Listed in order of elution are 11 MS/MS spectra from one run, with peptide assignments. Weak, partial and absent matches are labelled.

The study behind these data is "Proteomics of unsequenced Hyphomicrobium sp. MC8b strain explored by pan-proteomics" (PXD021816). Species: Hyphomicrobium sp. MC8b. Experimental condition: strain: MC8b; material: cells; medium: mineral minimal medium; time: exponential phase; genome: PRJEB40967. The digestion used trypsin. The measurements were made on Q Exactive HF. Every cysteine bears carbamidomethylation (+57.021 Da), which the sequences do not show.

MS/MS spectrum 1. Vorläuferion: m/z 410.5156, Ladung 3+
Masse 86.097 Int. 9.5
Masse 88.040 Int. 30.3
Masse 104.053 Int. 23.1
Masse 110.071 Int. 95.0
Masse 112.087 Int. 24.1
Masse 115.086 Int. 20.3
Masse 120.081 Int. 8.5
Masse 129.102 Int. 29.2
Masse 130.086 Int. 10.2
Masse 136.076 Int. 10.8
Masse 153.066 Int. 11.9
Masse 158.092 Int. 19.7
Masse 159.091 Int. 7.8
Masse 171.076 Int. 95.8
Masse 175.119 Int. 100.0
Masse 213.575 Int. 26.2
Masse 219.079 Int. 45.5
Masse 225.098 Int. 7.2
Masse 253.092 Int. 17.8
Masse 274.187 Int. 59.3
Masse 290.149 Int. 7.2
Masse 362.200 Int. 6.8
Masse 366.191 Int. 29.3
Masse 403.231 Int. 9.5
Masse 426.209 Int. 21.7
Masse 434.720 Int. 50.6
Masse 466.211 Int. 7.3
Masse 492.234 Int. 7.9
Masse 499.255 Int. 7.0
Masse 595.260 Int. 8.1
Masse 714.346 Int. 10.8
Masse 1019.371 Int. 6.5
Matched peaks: [(88.040, "a1"), (104.053, "imm M"), (110.071, "imm H"), (112.087, "imm R-NH3"), (158.092, "y1-NH3"), (175.119, "y1"), (219.079, "a2"), (225.098, "DH-CO internal"), (253.092, "DH internal"), (274.187, "y2"), (290.149, "y7+++"), (366.191, "y6++"), (403.231, "y3"), (426.209, "y7-NH3++"), (434.720, "y7++"), (466.211, "DHGR internal"), (492.234, "y8++"), (714.346, "y6-NH3")]
Putative peptide: DMDHGRDEVR
Conf.: strong, 95%
Calculated monoisotopic mass: 1228.5255 Da
Precursor error: -0.4 ppm
Share of listed intensity explained: 69%
Residues whose order the peaks leave open: D1-M2, G5-D7

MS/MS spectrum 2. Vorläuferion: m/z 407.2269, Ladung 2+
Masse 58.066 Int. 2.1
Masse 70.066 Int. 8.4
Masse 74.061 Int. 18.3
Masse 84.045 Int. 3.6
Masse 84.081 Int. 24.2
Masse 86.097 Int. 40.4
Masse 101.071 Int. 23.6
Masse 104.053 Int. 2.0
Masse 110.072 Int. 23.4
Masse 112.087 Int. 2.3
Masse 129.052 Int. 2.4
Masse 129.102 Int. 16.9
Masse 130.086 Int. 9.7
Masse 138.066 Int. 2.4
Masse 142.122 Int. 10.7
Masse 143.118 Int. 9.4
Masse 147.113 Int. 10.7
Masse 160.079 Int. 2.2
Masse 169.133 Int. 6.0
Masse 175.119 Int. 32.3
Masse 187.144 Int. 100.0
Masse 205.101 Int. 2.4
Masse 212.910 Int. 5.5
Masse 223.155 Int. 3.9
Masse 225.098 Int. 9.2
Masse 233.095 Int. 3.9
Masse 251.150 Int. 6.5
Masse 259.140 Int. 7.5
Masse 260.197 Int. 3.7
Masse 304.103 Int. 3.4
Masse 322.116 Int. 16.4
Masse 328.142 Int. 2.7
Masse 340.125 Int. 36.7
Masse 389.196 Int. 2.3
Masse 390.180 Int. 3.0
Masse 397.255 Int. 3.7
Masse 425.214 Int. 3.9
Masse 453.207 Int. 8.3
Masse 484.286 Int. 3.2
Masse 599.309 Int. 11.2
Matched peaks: [(74.061, "a1"), (84.081, "imm K-NH3"), (86.097, "imm L/I"), (110.072, "imm H"), (129.102, "y1-H2O"), (130.086, "y1-NH3"), (147.113, "y1"), (187.144, "a2"), (223.155, "HI-CO internal"), (225.098, "SH internal"), (251.150, "HI internal"), (260.197, "y2"), (322.116, "DSH-H2O internal"), (340.125, "DSH internal"), (397.255, "y3"), (453.207, "IDSH internal"), (484.286, "y4"), (599.309, "y5")]
Putative peptide: TIDSHIK
Conf.: strong, 85%
Calculated monoisotopic mass: 812.4392 Da
Precursor error: +0.0 ppm
Share of listed intensity explained: 71%
Residues whose order the peaks leave open: T1-I2

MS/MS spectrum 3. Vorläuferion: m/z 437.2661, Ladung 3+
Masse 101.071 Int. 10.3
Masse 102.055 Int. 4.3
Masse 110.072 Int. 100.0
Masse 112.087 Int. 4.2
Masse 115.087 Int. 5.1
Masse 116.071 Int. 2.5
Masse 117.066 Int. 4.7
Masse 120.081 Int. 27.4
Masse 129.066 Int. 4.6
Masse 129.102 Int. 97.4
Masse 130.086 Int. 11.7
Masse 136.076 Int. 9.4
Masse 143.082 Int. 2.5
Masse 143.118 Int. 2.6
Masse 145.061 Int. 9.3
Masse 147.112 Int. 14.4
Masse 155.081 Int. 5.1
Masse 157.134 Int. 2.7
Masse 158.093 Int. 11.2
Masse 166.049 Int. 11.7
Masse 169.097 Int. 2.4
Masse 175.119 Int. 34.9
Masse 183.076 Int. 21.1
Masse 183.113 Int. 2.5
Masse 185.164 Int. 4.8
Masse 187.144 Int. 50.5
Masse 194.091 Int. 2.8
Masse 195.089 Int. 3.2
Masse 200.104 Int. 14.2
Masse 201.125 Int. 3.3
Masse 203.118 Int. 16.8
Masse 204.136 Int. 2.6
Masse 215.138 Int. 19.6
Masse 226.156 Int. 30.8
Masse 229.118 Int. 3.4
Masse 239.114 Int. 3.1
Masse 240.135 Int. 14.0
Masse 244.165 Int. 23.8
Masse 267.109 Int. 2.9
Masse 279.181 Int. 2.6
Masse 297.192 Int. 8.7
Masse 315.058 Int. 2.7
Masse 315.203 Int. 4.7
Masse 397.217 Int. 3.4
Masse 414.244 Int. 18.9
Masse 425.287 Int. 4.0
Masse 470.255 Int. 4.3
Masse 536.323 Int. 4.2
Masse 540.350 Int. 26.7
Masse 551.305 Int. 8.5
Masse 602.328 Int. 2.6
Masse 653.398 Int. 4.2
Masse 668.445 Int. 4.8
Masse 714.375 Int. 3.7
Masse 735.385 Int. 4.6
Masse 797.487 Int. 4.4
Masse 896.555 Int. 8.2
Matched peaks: none made
Putative peptide: none found

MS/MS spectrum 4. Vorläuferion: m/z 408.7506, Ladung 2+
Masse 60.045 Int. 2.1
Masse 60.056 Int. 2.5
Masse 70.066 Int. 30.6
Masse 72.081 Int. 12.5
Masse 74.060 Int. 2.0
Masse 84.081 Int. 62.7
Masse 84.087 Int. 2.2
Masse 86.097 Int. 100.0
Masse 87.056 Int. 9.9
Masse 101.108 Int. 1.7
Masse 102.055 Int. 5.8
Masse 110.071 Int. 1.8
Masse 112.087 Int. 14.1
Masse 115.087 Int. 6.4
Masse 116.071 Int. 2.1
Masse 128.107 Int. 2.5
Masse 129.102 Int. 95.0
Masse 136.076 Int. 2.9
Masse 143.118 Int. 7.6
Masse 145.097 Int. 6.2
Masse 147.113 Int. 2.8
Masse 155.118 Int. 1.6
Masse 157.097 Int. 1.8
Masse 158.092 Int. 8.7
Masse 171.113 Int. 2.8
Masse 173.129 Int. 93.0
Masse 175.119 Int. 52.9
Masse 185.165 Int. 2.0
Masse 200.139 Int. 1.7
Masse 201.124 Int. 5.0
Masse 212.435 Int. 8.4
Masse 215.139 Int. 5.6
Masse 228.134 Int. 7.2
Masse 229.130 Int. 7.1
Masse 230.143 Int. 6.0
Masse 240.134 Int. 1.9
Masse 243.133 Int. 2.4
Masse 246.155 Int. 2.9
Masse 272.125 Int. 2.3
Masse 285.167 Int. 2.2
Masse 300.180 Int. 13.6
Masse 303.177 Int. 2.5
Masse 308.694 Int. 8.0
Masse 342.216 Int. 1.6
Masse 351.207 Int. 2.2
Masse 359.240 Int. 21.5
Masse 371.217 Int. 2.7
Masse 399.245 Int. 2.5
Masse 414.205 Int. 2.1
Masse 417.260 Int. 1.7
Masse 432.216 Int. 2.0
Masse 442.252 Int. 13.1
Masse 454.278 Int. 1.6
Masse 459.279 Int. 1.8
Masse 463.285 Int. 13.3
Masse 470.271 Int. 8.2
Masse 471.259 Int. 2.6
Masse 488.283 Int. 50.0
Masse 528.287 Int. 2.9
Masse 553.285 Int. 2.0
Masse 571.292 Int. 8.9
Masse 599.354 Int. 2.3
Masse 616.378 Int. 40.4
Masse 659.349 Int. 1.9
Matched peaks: [(60.045, "a1"), (84.081, "imm K-NH3"), (86.097, "imm L/I"), (101.108, "imm K"), (102.055, "imm E"), (112.087, "imm R-NH3"), (158.092, "y1-NH3"), (173.129, "a2"), (175.119, "y1"), (201.124, "b2"), (215.139, "EL-CO internal"), (229.130, "y2-NH3"), (243.133, "EL internal"), (246.155, "y2"), (300.180, "y5-NH3++"), (308.694, "y5++"), (342.216, "y3-NH3"), (359.240, "y3"), (470.271, "y4-H2O"), (471.259, "y4-NH3"), (488.283, "y4"), (599.354, "y5-NH3"), (616.378, "y5")]
Putative peptide: SLKELAR
Conf.: moderate, 80%

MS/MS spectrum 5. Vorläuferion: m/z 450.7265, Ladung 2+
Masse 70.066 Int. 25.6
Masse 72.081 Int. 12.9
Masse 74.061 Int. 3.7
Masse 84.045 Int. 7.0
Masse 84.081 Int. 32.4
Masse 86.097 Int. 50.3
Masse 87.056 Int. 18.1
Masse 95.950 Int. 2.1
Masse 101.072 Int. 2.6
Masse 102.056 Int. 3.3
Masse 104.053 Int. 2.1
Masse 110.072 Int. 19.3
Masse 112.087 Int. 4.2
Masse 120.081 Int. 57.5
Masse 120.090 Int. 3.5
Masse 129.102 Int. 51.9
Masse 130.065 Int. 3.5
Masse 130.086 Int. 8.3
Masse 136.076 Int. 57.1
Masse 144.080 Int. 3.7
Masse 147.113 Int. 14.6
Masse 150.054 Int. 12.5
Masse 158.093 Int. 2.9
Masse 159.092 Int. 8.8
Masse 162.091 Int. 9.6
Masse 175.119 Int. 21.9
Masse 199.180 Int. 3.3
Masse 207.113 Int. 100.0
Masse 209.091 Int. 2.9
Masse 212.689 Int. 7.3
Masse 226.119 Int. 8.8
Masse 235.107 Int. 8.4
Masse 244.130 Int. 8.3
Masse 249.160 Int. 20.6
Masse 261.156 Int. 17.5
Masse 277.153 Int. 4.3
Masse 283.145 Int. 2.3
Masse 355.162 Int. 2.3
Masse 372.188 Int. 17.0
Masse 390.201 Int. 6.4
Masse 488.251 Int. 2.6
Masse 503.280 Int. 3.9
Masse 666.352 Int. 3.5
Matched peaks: [(84.045, "imm E-H2O"), (84.081, "imm K-NH3"), (86.097, "imm L/I"), (87.056, "imm N"), (102.056, "imm E"), (120.081, "imm F"), (129.102, "y1-H2O"), (130.086, "y1-NH3"), (136.076, "imm Y"), (147.113, "y1"), (207.113, "a2"), (235.107, "b2"), (244.130, "y2-NH3"), (249.160, "YI-CO internal"), (261.156, "y2"), (277.153, "YI internal"), (372.188, "y3-H2O"), (390.201, "y3"), (503.280, "y4"), (666.352, "y5")]
Putative peptide: SFYIENK
Conf.: strong, 90%
Calculated monoisotopic mass: 899.4389 Da
Precursor error: -0.5 ppm
Share of listed intensity explained: 74%
Residues whose order the peaks leave open: S1-F2

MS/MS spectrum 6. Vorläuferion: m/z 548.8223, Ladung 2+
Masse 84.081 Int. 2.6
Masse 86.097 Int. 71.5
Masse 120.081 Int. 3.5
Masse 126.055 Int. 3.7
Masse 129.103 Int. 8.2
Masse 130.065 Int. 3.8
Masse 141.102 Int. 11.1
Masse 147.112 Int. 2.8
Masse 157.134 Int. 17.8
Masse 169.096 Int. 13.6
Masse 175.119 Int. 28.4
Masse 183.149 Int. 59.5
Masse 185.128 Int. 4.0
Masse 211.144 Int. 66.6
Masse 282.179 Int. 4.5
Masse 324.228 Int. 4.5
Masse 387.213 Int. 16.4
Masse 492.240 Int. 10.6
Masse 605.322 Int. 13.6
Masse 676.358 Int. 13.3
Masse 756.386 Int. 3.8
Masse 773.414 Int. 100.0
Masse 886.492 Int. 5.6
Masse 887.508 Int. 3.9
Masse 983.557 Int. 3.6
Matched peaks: [(86.097, "imm L/I"), (175.119, "y1"), (183.149, "a2"), (211.144, "b2"), (324.228, "b3"), (387.213, "y7++"), (676.358, "y6"), (756.386, "y7-NH3"), (773.414, "y7"), (886.492, "y8"), (983.557, "y9")]
Putative peptide: LPIPTLTADR
Conf.: strong, 90%
Calculated monoisotopic mass: 1095.6288 Da
Precursor error: +1.1 ppm
Share of listed intensity explained: 78%
Residues whose order the peaks leave open: T5-D9

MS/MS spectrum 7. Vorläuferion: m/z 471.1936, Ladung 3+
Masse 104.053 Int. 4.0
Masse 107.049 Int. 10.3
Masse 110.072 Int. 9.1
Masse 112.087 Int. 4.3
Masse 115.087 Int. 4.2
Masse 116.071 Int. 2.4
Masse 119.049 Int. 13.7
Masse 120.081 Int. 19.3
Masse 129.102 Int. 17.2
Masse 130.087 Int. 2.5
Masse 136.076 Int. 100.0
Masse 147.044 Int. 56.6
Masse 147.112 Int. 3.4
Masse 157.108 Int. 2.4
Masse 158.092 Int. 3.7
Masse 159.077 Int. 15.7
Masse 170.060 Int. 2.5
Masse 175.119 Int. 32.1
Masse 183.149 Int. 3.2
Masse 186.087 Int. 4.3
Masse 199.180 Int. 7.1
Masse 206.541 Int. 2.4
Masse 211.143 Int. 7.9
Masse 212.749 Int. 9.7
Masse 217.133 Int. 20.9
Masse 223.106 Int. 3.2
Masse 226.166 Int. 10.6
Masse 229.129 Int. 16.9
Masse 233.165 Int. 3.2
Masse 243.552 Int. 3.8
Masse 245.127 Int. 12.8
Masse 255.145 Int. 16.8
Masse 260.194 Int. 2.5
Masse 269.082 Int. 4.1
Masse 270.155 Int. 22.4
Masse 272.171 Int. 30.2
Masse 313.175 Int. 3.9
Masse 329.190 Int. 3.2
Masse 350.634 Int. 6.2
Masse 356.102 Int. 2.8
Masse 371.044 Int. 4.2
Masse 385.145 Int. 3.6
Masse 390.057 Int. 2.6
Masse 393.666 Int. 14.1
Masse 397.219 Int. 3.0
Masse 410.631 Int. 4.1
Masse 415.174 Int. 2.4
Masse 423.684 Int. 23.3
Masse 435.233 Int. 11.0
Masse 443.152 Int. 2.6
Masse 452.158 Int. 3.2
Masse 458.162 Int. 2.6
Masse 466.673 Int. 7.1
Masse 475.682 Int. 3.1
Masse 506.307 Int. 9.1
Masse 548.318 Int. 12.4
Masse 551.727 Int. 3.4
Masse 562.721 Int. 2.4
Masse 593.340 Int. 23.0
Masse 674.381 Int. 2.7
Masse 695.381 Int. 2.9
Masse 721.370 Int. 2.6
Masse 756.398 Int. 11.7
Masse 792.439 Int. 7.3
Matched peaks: none made
Putative peptide: unknown

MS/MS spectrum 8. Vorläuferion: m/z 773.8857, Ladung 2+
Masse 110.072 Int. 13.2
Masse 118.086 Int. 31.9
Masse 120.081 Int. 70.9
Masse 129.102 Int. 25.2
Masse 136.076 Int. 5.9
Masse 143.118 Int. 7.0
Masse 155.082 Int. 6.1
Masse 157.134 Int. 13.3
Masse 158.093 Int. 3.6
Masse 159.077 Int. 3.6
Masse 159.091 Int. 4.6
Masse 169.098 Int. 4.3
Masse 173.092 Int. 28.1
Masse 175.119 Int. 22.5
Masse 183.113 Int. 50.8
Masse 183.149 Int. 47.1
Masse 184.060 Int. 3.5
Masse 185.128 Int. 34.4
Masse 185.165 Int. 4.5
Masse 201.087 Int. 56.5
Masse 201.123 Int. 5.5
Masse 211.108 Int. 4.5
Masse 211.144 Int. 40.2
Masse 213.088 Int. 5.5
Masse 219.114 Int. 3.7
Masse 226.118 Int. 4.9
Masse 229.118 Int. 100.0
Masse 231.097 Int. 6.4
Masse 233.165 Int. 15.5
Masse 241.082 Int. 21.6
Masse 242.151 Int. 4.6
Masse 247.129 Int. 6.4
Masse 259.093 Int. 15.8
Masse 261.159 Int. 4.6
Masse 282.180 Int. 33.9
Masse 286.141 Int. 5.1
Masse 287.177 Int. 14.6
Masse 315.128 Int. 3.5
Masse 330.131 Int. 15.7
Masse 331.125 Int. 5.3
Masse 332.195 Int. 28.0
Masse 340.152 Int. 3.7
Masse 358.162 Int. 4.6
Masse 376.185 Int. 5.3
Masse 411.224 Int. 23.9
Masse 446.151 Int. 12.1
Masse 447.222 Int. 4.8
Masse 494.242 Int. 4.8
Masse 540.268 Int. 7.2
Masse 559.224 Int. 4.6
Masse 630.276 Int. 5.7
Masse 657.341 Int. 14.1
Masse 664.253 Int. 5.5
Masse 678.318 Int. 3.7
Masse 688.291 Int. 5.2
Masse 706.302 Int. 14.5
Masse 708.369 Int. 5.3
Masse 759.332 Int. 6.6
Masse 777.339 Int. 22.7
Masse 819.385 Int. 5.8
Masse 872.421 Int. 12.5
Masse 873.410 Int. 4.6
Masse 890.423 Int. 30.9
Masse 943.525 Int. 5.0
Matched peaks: [(118.086, "y1"), (120.081, "imm F"), (157.134, "a2"), (185.128, "b2"), (226.118, "GAP internal"), (229.118, "y2-H2O"), (247.129, "y2"), (282.180, "API internal"), (330.131, "AEE internal"), (332.195, "b3"), (358.162, "y3-H2O"), (411.224, "PIAE internal"), (540.268, "PIAEE internal"), (657.341, "y6"), (819.385, "b8"), (872.421, "y9"), (890.423, "b9")]
Putative peptide: IAFVDESGAPIAEEV
Conf.: strong, 90%
Calculated monoisotopic mass: 1545.7563 Da
Precursor error: +0.4 ppm
Share of listed intensity explained: 44%
Residues whose order the peaks leave open: I1-A2, V4-E6, S7-G8, P10-E13

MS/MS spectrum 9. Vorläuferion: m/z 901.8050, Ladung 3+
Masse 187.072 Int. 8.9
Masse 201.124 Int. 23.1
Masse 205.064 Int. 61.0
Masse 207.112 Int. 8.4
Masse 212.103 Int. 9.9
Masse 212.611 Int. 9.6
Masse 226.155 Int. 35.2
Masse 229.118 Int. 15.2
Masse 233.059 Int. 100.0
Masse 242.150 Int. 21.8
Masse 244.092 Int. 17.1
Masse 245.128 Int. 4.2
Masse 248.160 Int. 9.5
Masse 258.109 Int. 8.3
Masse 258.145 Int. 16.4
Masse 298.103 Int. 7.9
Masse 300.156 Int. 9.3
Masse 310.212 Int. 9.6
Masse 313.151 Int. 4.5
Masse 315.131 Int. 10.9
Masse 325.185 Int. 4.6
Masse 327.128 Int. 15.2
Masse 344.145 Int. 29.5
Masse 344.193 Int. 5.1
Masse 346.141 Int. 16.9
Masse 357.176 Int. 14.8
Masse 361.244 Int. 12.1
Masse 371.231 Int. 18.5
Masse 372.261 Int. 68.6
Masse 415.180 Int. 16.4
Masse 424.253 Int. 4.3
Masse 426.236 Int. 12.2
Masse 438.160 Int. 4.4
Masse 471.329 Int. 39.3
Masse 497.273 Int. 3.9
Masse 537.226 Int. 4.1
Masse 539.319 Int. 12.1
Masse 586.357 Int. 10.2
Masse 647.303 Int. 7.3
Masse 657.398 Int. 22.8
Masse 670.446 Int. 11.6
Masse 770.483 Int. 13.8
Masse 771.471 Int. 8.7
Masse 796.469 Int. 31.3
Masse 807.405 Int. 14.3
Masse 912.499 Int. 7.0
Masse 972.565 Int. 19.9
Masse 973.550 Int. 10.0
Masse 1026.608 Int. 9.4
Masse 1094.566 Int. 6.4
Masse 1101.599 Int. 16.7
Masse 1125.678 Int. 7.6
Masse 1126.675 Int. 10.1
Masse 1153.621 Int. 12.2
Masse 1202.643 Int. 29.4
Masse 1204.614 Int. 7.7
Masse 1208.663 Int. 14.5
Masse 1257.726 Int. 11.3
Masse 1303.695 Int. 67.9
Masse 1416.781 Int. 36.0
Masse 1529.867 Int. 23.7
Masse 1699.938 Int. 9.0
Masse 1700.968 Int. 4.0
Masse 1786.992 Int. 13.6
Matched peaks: none made
Putative peptide: no peptide assigned

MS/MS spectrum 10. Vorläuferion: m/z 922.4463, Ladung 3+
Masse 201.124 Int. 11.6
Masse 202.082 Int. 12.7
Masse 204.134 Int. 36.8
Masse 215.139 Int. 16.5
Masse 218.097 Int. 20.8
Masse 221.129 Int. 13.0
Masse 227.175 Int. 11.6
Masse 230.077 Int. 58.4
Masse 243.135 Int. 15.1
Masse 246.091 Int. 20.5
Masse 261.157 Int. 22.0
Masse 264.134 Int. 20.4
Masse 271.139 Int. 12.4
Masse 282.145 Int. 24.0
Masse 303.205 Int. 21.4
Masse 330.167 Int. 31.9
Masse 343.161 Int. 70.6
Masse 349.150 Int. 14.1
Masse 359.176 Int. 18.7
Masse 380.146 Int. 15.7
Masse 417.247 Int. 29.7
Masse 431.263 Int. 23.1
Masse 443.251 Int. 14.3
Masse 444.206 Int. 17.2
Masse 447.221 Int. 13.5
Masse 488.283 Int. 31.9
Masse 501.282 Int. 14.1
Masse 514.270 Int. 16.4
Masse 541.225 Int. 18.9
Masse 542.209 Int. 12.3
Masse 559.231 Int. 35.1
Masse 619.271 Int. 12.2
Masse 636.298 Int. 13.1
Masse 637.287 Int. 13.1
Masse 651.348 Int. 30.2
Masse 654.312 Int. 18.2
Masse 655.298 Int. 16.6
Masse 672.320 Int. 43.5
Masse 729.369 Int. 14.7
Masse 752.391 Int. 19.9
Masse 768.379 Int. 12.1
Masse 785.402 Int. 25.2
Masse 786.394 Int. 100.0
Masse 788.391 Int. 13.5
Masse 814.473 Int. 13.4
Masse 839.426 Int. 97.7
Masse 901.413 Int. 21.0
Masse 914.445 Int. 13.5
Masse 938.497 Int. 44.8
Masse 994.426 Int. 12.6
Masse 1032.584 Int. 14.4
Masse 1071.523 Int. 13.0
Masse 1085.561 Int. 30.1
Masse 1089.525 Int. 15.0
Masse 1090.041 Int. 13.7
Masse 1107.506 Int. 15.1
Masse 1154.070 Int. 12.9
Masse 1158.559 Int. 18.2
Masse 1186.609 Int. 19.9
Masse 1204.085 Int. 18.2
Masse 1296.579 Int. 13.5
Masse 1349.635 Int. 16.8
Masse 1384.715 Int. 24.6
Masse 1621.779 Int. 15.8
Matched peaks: none made
Putative peptide: no reliable match

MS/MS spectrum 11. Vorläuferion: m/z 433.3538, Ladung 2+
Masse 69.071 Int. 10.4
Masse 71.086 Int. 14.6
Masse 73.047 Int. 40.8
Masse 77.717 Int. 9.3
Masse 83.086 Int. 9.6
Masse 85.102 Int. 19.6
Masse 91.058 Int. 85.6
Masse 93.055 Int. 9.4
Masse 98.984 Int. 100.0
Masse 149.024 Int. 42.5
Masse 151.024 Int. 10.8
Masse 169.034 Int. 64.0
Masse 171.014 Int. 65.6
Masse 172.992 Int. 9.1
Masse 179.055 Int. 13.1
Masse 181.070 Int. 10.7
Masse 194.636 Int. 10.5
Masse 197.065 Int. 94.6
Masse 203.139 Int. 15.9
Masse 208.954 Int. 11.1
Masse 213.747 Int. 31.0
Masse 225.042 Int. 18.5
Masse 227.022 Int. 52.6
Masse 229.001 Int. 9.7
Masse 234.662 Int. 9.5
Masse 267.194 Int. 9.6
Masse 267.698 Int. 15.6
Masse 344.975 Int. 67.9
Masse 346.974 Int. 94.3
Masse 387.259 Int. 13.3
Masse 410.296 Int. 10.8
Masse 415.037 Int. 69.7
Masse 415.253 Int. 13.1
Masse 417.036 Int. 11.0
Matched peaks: none made
Putative peptide: none found